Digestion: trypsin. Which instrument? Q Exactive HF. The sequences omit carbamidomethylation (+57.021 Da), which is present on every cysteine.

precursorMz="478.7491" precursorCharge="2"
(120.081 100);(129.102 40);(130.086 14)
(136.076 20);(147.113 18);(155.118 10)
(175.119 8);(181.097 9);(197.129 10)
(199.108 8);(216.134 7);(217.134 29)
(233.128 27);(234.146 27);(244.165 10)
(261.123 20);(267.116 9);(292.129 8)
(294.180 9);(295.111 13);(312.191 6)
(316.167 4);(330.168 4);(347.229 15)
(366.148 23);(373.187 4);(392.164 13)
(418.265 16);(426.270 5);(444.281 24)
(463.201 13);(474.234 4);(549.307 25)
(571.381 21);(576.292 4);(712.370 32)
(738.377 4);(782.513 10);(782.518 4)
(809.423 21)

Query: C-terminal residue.
Lysine, i.e. K.

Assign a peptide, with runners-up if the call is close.
FPYMALSK [very strong, 99%]

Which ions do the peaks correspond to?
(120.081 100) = immonium F;(129.102 40) = y1-H2O;(130.086 14) = y1-NH3
(136.076 20) = immonium Y;(147.113 18) = y1;(155.118 10) = n/a
(175.119 8) = n/a;(181.097 9) = n/a;(197.129 10) = n/a
(199.108 8) = n/a;(216.134 7) = y2-H2O;(217.134 29) = a2
(233.128 27) = PY-CO internal;(234.146 27) = y2;(244.165 10) = n/a
(261.123 20) = PY internal;(267.116 9) = YM-CO internal;(292.129 8) = n/a
(294.180 9) = n/a;(295.111 13) = YM internal;(312.191 6) = n/a
(316.167 4) = MAL internal;(330.168 4) = n/a;(347.229 15) = y3
(366.148 23) = YMA internal;(373.187 4) = n/a;(392.164 13) = PYM internal
(418.265 16) = y4;(426.270 5) = n/a;(444.281 24) = n/a
(463.201 13) = PYMA internal;(474.234 4) = n/a;(549.307 25) = y5
(571.381 21) = n/a;(576.292 4) = n/a;(712.370 32) = y6
(738.377 4) = n/a;(782.513 10) = n/a;(782.518 4) = n/a
(809.423 21) = y7

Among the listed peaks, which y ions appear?
y1, y2, y3, y4, y5, y6 and y7.

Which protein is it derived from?
Intestinal-type alkaline phosphatase (Iap, P24822), residues 93 to 100 (other genes whose proteins hold it: 2).

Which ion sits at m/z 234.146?
The ion at m/z 234.146 is y2, corresponding to the last 2 residues (SK), charge 1+.